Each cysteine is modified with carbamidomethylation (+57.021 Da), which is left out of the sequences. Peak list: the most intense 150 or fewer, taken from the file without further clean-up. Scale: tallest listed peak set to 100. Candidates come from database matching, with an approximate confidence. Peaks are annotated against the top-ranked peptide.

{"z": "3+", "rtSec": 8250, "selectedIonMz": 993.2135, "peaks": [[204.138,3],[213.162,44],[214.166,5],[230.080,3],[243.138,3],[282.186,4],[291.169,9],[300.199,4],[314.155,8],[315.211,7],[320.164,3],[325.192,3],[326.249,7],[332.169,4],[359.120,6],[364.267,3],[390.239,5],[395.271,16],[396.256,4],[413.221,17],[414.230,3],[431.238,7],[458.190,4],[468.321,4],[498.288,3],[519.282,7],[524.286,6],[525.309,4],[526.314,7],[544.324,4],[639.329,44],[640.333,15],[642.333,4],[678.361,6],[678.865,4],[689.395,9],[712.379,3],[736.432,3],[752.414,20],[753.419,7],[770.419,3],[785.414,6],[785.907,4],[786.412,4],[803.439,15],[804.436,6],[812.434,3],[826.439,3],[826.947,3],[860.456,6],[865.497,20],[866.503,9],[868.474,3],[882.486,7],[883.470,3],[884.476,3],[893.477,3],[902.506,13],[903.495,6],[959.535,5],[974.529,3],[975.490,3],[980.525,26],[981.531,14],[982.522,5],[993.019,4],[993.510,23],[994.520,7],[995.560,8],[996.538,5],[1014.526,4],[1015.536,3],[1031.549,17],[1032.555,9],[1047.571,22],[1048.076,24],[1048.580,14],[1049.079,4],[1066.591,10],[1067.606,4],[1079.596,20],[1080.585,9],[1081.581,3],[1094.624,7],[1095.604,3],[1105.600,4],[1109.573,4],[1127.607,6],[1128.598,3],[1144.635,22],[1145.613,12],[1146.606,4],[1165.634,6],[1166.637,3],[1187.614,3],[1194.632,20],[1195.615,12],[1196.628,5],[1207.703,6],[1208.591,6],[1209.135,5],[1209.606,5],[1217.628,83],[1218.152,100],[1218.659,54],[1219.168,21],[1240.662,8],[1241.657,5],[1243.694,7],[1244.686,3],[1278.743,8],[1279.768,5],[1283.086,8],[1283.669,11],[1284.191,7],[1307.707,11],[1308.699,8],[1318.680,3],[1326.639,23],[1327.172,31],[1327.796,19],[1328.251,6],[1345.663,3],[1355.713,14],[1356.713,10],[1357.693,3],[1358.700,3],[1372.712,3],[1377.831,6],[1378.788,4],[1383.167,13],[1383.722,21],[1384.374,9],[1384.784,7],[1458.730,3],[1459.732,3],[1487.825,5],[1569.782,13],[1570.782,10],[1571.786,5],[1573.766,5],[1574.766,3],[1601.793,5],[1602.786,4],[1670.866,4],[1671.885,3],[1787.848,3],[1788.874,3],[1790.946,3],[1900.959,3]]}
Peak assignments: 413.221 is y3; 639.329 is y5; 320.164 is y5++; 752.414 is y6; 865.497 is y7; 980.525 is y8; 1079.596 is y9; 1194.632 is y10; 1307.707 is y11; 1790.946 is y16; 1047.571 is y18++; 1217.628 is y21++; 213.162 is b2; 326.249 is b3; 544.324 is b5; 884.476 is b8; 1031.549 is b9; 1187.614 is b10; 1383.722 is b12; 1670.866 is b15; 1209.135 is y21-NH3++; 395.271 is b4-H2O; 526.314 is b5-H2O; 770.419 is b14-H2O++; 883.470 is b16-H2O++; 314.155 is ISM-H2O internal; 332.169 is ISM internal; 431.238 is VISM internal; 214.166 is b2 M+1; 640.333 is y5 M+1; 753.419 is y6 M+1; 866.503 is y7 M+1; 981.531 is y8 M+1; 1032.555 is b9 M+1; 1048.076 is y18++ M+1; 1048.580 is y18++ M+2; 1049.079 is y18++ M+3
Leading candidate: IVISMPQDFRPVSSIIDVDILPETHR
Probability: 99%
Calculated monoisotopic mass: 2976.5743 Da
Precursor error: +14.9 ppm
Share of listed intensity explained: 38%
Protein's organism: Homo sapiens
Observed mass: 2976.619 Da

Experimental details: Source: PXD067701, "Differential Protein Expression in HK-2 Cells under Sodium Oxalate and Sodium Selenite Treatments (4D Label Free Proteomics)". Sample species: Homo sapiens. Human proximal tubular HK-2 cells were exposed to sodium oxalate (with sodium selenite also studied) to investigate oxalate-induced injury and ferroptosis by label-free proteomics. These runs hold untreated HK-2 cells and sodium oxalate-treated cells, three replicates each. Conditions of this sample: strain: HK-2; material: cells. Cleaved with trypsin. For these measurements the instrument was Q Exactive and fragmentation was done by HCD.